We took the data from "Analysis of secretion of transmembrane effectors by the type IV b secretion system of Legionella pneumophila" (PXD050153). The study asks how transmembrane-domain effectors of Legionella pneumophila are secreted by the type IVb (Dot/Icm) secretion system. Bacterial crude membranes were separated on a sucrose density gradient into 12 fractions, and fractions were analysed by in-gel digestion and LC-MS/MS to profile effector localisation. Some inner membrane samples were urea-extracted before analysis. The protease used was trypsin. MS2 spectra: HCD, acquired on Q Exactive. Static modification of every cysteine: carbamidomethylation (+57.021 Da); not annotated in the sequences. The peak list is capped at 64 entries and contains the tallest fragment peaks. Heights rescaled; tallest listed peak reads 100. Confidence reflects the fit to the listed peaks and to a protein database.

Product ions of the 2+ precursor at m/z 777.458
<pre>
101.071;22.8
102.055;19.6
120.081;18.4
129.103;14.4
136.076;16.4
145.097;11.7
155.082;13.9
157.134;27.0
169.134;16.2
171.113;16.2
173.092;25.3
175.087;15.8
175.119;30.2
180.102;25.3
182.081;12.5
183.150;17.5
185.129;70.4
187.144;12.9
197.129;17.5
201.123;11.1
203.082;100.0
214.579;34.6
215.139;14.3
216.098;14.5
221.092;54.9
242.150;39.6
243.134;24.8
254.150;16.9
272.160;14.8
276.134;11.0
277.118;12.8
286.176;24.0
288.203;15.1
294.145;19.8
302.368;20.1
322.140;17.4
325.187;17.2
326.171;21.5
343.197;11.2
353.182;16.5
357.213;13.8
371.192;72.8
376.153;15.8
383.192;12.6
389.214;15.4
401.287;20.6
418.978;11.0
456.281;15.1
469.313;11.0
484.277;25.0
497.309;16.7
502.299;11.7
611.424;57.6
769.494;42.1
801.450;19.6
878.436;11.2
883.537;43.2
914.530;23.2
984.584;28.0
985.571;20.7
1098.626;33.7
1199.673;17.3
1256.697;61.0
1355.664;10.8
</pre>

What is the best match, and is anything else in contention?
#1 IAIGTNTNGTPILLR [99%]

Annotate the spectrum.
157.134 (a2); 175.119 (y1); 185.129 (b2); 242.150 (internal AIG); 254.150 (internal IGT-H2O); 272.160 (internal IGT); 288.203 (y2); 343.197 (internal AIGT); 401.287 (y3); 456.281 (b5); 484.277 (y9-NH3^2+); 611.424 (y5); 769.494 (y7); 883.537 (y8); 984.584 (y9); 1098.626 (y10); 1199.673 (y11); 1256.697 (y12)

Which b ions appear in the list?
b2 and b5.